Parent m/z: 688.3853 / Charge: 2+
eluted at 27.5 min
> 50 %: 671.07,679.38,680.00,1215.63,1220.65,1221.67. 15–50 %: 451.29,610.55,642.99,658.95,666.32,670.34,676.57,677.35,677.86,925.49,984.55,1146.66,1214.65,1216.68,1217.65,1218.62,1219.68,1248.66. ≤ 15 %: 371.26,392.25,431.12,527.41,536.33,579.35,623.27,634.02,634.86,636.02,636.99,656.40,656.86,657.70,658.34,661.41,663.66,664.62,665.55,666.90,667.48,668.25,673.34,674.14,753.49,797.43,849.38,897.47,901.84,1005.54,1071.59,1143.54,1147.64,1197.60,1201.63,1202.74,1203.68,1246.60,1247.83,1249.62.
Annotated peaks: b1 at 392.25, y1 or a2 at 451.29, b3 at 536.33, y2 at 579.35, b4 at 623.27, y3 at 666.32, precursor-18^2+ at 679.38, y4 at 753.49, b6 at 797.43, y6 at 897.47, b7 at 925.49, y7 at 984.55
Peptide: (tmtpro)-SSGSSSQK(tmtpro) (prob. 99%)
Mods: a TMTpro tag on the N-terminus and a TMTpro tag on K8
Elemental formula: C44[13C]14H100N12[15N]4O21
Theoretical neutral mass: 1374.7600 Da
Precursor error: -2.9 ppm
Bonds covered: 7 of 7
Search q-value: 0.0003
Precursor neutral mass: 1374.756 Da

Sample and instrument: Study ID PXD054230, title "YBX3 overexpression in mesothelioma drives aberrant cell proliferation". The sample was obtained from Homo sapiens. Sample conditions: material: cultured cells; mixed conditions: mesothelioma patient-derived cell lines 7T, 8T, 13T and healthy primary control cells. Digestion: trypsin. Instrument: Orbitrap Fusion Lumos; fragmentation: CID. Fragment m/z values are accurate only to about 0.5.